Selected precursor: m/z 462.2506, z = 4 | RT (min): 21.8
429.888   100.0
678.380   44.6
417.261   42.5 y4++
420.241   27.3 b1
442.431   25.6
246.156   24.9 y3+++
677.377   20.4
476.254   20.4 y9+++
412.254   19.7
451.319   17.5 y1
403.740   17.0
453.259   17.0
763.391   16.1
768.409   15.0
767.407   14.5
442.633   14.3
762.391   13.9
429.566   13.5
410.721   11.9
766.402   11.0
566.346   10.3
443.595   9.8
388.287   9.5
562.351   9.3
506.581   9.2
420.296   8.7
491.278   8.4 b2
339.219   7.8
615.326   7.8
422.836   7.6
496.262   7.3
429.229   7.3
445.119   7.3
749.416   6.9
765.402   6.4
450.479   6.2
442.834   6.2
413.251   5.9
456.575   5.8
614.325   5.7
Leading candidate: [TMTpro]-DAGRQT[Phospho]PERK[TMTpro] 0.98
Modified residues: a TMTpro tag on the N-terminus, phosphorylation on T6 and a TMTpro tag on K10 | Monoisotopic mass: 1844.9755 Da | Precursor mass error: -1.2 ppm | Bonds covered: 5 of 9 | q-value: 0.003 | Observed mass: 1844.973 Da

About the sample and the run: Sample from Mus musculus. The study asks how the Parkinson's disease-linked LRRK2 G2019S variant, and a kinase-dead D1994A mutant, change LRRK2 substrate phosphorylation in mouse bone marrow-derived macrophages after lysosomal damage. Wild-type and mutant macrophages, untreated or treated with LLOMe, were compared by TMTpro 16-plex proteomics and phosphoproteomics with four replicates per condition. Sample conditions: material: bone marrow-derived macrophages. Protease for the digest: trypsin. The instrument in this experiment was Orbitrap Eclipse; ions were fragmented by CID.